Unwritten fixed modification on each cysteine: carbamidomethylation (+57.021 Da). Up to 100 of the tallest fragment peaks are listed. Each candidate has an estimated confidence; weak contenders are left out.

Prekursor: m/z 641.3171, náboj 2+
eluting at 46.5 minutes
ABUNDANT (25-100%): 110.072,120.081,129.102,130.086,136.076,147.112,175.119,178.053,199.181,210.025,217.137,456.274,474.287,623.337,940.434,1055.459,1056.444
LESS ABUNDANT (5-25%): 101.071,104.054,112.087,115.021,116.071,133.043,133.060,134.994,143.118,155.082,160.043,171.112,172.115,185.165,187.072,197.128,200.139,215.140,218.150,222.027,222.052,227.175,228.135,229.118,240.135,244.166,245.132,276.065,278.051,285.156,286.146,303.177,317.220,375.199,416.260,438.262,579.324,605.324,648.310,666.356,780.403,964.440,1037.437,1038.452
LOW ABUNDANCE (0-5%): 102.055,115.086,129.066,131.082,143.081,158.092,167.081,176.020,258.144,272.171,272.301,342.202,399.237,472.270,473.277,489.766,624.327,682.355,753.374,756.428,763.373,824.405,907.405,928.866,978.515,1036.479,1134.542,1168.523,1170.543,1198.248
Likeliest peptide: LLDCNSYLQR, very high
Chemical formula: C54H88N16O18S; Precursor error: +1.0 ppm; Explained intensity: 32%; Bond coverage: 8 of 9; Source protein: Rho guanine nucleotide exchange factor 38 (ARHGEF38, Q9NXL2); Location: 444-453; Species: Homo sapiens
Labelled peaks: a2 = 199.181; y8 = 1055.459; y1 = 175.119; y7 = 940.434; imm(Y) = 136.076; y5 = 666.356; b2 = 227.175; y6 = 780.403; y3 = 416.260; y2 = 303.177; imm(C(cam)) = 133.043; y4 = 579.324; imm(Q) = 101.071; y2-NH3 = 286.146; y8-H2O = 1037.437; imm(R-NH3) = 112.087; y3-NH3 = 399.237; b3 = 342.202; y1-NH3 = 158.092; y6-NH3 = 763.373

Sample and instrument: The biological material was derived from Homo sapiens. The sample: material: colon tissue; method: LC-MS/MS, Q Exactive HF. For digestion, trypsin was used. MS2 fragmentation method: HCD.